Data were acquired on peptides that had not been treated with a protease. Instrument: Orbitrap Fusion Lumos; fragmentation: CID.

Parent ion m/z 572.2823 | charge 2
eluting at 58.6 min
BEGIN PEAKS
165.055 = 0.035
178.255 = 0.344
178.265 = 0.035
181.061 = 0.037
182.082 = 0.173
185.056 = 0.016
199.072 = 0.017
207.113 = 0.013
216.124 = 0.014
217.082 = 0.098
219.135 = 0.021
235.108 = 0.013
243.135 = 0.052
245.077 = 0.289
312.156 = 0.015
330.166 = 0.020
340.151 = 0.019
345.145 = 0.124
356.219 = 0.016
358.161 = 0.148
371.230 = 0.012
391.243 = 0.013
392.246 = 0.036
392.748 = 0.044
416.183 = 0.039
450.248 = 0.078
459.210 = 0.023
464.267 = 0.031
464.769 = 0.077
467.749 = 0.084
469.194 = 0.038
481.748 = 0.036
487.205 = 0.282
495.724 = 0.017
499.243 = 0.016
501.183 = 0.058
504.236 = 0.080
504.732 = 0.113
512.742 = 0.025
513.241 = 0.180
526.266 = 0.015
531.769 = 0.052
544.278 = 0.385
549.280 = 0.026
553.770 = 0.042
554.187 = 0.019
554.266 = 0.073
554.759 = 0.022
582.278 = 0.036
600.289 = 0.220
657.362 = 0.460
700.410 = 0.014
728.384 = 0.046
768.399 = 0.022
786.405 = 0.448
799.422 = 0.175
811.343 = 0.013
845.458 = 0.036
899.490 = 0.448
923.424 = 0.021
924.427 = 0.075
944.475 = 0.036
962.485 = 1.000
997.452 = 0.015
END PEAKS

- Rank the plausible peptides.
  DELEIKAYY (0.99)

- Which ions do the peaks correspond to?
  {"y(1)": 182.082, "y(2)": 345.145, "y(3)": 416.183, "y(4)": 544.278, "y(5)": 657.362, "y(6)": 786.405, "y(7)": 899.490, "y(7)(2+)": 450.248, "b(2)": 245.077, "b(3)": 358.161, "b(4)": 487.205, "b(5)": 600.289, "b(6)": 728.384, "b(7)": 799.422, "b(8)": 962.485, "b(8)(2+)": 481.748, "y(4)-H2O": 526.266, "y(6)-H2O": 768.399, "b(3)-H2O": 340.151, "b(4)-H2O": 469.194, "b(5)-H2O": 582.278, "b(8)-H2O": 944.475, "a(2)": 217.082, "a(3)": 330.166, "a(4)": 459.210, "internal AY-CO": 207.113, "internal AY": 235.108, "internal EL": 243.135, "internal LEI": 356.219, "internal EIK": 371.230}

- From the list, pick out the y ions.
  y1, y2, y3, y4, y5, y6 and y7.

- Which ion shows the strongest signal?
  The peak at m/z 962.485 is assigned to b(8), which represents the first 8 residues (DELEIKAY), charge 1+.

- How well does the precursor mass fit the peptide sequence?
  The calculated m/z is 572.2821, so the error is +0.4 ppm.

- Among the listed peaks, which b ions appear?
  b2, b3, b4, b5, b6, b7 and b8.